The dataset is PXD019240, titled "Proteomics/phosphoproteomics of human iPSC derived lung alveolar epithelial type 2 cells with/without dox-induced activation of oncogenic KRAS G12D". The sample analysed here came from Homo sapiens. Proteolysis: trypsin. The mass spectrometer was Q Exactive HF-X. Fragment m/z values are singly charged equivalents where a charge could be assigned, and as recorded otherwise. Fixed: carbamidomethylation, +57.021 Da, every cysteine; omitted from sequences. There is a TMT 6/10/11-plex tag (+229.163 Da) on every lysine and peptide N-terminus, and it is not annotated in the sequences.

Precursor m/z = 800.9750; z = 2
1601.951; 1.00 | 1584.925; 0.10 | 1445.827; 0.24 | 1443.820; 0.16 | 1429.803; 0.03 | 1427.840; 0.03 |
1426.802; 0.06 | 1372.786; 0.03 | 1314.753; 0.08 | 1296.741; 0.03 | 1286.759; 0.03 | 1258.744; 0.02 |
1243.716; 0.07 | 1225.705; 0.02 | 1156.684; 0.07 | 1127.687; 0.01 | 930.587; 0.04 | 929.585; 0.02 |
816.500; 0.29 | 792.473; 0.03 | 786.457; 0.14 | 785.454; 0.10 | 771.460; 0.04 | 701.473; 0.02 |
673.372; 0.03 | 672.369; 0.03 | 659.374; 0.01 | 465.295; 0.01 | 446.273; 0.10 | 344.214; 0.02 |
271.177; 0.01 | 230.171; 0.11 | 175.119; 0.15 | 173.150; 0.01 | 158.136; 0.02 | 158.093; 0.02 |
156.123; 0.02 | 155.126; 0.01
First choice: NKDLPESALR (99%)
PTMs: only the fixed ones; Chemical formula: C64[13C]8H123N17[15N]2O21; Calculated monoisotopic mass: 1599.9350 Da; Bonds covered: 6 of 9; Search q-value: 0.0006; Protein match: Bifunctional purine biosynthesis protein ATIC (ATIC, P31939); Position in protein: 407-416; Organism: Homo sapiens; Precursor neutral mass: 1599.935 Da
Fragment annotation:
y1: 175.119
y4: 446.273
y6: 672.369
y7: 785.454
b1: 344.214
b2: 701.473
b3: 816.500
b4: 929.585
y1-NH3: 158.093
y2-NH3: 271.177
intact tag: 230.171